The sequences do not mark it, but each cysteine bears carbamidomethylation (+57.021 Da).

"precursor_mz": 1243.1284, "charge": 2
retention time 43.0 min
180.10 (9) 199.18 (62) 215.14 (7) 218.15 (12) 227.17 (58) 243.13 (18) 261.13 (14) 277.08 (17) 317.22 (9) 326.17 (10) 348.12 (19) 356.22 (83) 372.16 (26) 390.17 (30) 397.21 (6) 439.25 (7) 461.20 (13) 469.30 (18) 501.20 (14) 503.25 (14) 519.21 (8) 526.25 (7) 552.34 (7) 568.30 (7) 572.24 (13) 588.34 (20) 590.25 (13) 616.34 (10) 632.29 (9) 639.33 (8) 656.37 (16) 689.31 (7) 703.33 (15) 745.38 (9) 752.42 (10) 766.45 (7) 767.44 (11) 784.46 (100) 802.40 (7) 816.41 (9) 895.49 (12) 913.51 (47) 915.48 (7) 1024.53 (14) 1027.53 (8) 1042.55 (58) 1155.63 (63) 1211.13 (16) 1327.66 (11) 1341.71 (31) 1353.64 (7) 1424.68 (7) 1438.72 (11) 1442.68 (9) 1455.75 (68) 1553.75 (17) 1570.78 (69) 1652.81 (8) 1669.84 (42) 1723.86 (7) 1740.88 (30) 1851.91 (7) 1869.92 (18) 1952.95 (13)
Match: IIELM(+15.99)EAVDNWIEEPVRDVAK, 0.99
Modified residues: oxidation on M5
Mass error: -5.9 ppm
Intensity explained: 86%
Cleavages seen: 16 of 20
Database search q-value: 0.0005
Source protein: Elongation factor Tu (tuf, A5FIJ9)
Peak labels:
ion	m/z
y2	218.15
y3	317.22
y5	588.34
y7	784.46
y8	913.51
y9	1042.55
y10	1155.63
y11	1341.71
y12	1455.75
y13	1570.78
y14	1669.84
y15	1740.88
y16	1869.92
b2	227.17
b3	356.22
b4	469.30
b5	616.34
b6	745.38
b7	816.41
b8	915.48
y7-H2O	766.45
y7-NH3	767.44
y8-H2O	895.49
y9-H2O	1024.53
y12-NH3	1438.72
y13-NH3	1553.75
y14-NH3	1652.81
y15-NH3	1723.86
y16-H2O	1851.91
y17-CH4SO	1952.95
b5-CH4SO	552.34
b7-CH4SO	752.42
a2	199.18
precursor-CH4SO^2	1211.13
internal-IE-CO	215.14
internal-IE	243.13
internal-LM(+15.99)	261.13
internal-M(+15.99)E	277.08
internal-EPV	326.17
internal-M(+15.99)EA	348.12
internal-ELM(+15.99)-H2O	372.16
internal-ELM(+15.99)	390.17
internal-LM(+15.99)EA	461.20
internal-IELM(+15.99)	503.25
internal-ELM(+15.99)E	519.21

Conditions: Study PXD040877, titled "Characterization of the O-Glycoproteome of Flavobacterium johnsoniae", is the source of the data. This sample is of Flavobacterium johnsoniae UW101 origin. Recorded for this sample: strain: UW101; material: soluble fraction; extract: SDS-PAGE gel bands, trypsin digest. Proteins were subjected to digestion with trypsin. Instrument used: Orbitrap Fusion Lumos.